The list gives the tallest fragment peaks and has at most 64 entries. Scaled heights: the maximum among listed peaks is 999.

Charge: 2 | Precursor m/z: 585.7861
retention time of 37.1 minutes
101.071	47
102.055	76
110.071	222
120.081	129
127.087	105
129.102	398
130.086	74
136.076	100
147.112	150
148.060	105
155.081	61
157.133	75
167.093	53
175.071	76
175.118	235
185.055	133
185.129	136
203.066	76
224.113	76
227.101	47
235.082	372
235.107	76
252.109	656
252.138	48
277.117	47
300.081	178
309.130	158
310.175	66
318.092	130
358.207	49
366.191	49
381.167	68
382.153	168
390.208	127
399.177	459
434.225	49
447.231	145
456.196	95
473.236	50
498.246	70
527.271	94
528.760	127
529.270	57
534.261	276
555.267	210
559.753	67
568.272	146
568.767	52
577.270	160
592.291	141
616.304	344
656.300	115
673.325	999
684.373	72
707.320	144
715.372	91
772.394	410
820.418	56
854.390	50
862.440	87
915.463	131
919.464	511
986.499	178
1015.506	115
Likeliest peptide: NHFVPE(cam)AGSR
Match confidence: 70%
Measured neutral mass: 1169.558 Da
Labelled peaks: [(175.118, "y1"), (390.208, "y4"), (673.325, "y6"), (772.394, "y7"), (919.464, "y8"), (528.760, "y9 2+"), (252.109, "b2"), (399.177, "b3"), (498.246, "b4"), (656.300, "y6-NH3"), (235.082, "b2-NH3"), (381.167, "b3-H2O"), (382.153, "b3-NH3"), (224.113, "a2"), (577.270, "prec-NH3 2+"), (110.071, "imm H"), (120.081, "imm F")]

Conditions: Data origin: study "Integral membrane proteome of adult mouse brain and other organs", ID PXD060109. The analysed material came from Mus musculus. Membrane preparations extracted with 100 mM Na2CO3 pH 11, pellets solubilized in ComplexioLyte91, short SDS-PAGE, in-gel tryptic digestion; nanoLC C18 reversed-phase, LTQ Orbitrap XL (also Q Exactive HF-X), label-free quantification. Digestion protease: trypsin.